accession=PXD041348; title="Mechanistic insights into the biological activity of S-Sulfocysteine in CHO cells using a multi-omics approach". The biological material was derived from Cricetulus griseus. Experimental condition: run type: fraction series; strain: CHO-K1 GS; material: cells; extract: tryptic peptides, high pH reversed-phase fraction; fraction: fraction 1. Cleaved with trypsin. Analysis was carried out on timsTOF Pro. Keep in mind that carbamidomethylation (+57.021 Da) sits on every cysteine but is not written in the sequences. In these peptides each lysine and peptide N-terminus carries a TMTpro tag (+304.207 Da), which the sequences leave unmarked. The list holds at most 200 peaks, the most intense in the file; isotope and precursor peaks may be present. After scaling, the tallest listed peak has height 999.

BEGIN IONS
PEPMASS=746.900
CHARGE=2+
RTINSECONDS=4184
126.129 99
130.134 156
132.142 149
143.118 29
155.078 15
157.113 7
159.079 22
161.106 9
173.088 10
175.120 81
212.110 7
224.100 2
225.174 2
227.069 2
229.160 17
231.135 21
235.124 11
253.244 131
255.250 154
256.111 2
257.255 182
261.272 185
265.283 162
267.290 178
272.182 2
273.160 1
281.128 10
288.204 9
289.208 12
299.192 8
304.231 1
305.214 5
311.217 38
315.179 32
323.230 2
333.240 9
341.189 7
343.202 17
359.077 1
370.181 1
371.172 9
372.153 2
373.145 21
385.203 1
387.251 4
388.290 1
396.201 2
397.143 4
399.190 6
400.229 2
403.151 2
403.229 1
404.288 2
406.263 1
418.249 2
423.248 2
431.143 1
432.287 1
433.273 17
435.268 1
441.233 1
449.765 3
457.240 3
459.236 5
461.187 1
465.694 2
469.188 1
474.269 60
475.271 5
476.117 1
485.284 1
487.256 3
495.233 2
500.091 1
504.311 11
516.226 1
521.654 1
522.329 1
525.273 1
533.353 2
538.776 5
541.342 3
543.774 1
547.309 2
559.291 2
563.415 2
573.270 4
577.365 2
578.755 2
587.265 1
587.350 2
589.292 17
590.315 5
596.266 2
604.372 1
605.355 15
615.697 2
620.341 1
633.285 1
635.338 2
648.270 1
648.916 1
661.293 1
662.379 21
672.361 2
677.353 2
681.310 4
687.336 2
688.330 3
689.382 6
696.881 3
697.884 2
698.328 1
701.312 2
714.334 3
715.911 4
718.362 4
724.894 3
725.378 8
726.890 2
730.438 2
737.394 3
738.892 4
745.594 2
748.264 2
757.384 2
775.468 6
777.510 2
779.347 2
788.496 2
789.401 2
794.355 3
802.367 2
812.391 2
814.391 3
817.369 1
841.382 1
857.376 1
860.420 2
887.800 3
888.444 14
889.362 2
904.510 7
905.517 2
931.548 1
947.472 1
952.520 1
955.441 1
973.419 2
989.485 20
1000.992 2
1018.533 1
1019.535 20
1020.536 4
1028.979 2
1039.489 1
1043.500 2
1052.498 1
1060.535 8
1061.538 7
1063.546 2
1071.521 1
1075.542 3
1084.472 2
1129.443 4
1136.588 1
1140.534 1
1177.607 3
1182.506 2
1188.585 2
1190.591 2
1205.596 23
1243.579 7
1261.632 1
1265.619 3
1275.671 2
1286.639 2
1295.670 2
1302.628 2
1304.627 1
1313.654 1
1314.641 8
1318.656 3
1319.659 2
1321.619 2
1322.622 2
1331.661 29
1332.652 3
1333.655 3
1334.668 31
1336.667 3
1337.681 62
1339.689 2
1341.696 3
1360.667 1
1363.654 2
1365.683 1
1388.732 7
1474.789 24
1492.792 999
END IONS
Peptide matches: {"QATGIEDGELR": "90%"}
PTMs: only the fixed ones
Matched intensity: 50%
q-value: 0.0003
Neutral mass: 1491.785 Da
Marked peaks: 175.120 y1 | 288.204 y2 | 474.269 y4 | 589.292 y5 | 888.444 y8 | 989.485 y9 | 1060.535 y10 | 433.273 b1 | 504.311 b2 | 605.355 b3 | 662.379 b4 | 775.468 b5 | 904.510 b6 | 1019.535 b7 | 1205.596 b9 | 457.240 y4-NH3 | 701.312 y6-NH3 | 814.391 y7-NH3 | 1043.500 y10-NH3 | 587.350 b3-H2O | 1188.585 b9-NH3 | 577.365 a3 | 1177.607 a9 | 1492.792 prec | 305.214 tag ion | 126.129 reporter | 130.134 reporter | 132.142 reporter | 475.271 y4 iso1 | 905.517 b6 iso1 | 1020.536 b7 iso1 | 1061.538 y10 iso1